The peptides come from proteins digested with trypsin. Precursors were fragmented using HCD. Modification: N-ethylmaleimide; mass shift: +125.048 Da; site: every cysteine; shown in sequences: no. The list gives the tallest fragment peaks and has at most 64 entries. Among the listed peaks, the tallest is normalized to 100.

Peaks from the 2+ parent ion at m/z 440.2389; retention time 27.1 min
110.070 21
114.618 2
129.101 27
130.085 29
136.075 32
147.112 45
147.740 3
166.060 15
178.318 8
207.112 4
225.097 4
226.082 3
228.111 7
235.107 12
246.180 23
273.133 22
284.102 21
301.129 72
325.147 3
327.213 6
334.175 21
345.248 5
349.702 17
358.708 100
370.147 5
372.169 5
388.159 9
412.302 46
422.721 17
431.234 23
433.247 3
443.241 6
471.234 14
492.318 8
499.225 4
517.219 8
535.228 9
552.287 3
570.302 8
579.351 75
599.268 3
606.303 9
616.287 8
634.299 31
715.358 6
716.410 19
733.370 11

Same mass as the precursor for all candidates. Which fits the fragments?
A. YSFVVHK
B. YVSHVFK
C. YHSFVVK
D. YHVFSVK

YHSFVVK, option C.

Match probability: 99%
Fragment assignments: 358.708 -> y6++, 579.351 -> y5+, 301.129 -> b2+, 147.112 -> y1+, 136.075 -> immonium Y, 634.299 -> b5+, 130.085 -> y1-NH3+, 129.101 -> y1-H2O+, 246.180 -> y2+, 431.234 -> p-H2O++, 273.133 -> a2+, 334.175 -> internal-SFV, 110.070 -> immonium H, 716.410 -> y6+, 349.702 -> y6-H2O++, 471.234 -> internal-HSFV, 235.107 -> internal-SF, 733.370 -> b6+, 535.228 -> b4+, 606.303 -> a5+, 388.159 -> b3+, 616.287 -> b5-H2O+, 517.219 -> b4-H2O+, 492.318 -> y4+, 715.358 -> b6-H2O+, 345.248 -> y3+, 370.147 -> b3-H2O+, 225.097 -> internal-HS, 207.112 -> internal-SF-CO